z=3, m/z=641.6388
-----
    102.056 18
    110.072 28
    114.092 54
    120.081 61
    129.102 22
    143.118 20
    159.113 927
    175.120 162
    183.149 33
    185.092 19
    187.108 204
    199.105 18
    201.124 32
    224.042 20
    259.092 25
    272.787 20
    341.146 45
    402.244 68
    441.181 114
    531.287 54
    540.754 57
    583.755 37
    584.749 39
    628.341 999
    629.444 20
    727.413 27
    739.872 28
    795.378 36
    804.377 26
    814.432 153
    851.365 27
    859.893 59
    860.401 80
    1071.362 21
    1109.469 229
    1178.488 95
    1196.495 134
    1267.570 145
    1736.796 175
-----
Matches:
1) SVEELVADLDSVPENIR with a calcium ion in place of two protons (+37.947 Da) (unlocalised) - 90%
Protein match: Superoxide dismutase [Mn] (sodA, P54375)
Residues: 53-69
Organism: Bacillus subtilis
Neutral mass: 1921.895 Da
Identified fragments:
m/z 102.056: Imm-E
m/z 159.113: a2
m/z 175.120: y1
m/z 187.108: b2
m/z 259.092: int EE
m/z 341.146: int PEN
m/z 402.244: y3
m/z 531.287: y4
m/z 540.754: y9++
m/z 628.341: y5
m/z 727.413: y6
m/z 739.872: y13++
m/z 795.378: y14-H2O++
m/z 804.377: y14++
m/z 814.432: y7
m/z 859.893: y15-H2O++
m/z 860.401: y15-NH3++
m/z 1109.469: b10
m/z 1178.488: b11-H2O
m/z 1196.495: b11
m/z 1736.796: y15

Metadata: The sample is from Bacillus subtilis subsp. subtilis str. 168. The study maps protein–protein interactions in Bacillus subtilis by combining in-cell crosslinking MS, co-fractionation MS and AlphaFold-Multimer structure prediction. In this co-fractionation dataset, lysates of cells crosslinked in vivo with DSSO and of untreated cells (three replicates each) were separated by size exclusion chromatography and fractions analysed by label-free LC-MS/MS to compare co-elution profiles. Sample details: strain: 168. The proteins had been digested by trypsin. The instrument was Q Exactive.